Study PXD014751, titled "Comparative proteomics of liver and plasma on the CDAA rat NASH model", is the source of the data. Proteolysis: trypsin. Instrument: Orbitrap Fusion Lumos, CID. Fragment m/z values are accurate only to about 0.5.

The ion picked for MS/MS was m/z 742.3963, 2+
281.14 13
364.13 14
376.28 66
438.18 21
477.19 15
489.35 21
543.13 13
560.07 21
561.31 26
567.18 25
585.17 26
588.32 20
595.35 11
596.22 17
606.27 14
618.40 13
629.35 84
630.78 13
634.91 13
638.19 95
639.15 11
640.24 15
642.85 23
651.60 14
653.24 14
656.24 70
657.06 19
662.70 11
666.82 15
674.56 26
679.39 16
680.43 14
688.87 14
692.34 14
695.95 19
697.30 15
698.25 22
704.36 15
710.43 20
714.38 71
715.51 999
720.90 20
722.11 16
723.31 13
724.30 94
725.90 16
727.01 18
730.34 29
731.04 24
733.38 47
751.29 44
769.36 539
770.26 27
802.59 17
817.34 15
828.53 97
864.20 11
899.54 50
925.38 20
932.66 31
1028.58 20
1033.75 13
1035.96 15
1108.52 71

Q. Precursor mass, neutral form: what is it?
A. The expression (m/z − 1.00728) × 2 evaluates to 1482.778 Da.

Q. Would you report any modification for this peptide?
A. Yes. What should be reported: a TMT 6/10/11-plex tag on K10.

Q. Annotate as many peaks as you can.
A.
376.28  y1
489.35  y2
715.51  y4
828.53  y5
899.54  y6
585.17  b4
656.24  b5
769.36  b6
1108.52  b9
438.18  b3-H2O
567.18  b4-H2O
638.19  b5-H2O
751.29  b6-H2O
733.38  parent-H2O++
639.15  b5-H2O isotope
657.06  b5 isotope
770.26  b6 isotope

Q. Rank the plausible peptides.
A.
  EYYEALPELK[TMT6plex] (prob. 0.99)

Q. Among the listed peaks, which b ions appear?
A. b4, b5, b6 and b9.

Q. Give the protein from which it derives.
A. Glycogen phosphorylase, liver form (Pygl, P09811), residues 731 to 740.

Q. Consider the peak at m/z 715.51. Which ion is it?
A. m/z 715.51, ion y4, the last 4 residues (PELK), charge 1+.

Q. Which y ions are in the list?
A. y1, y2, y4, y5 and y6.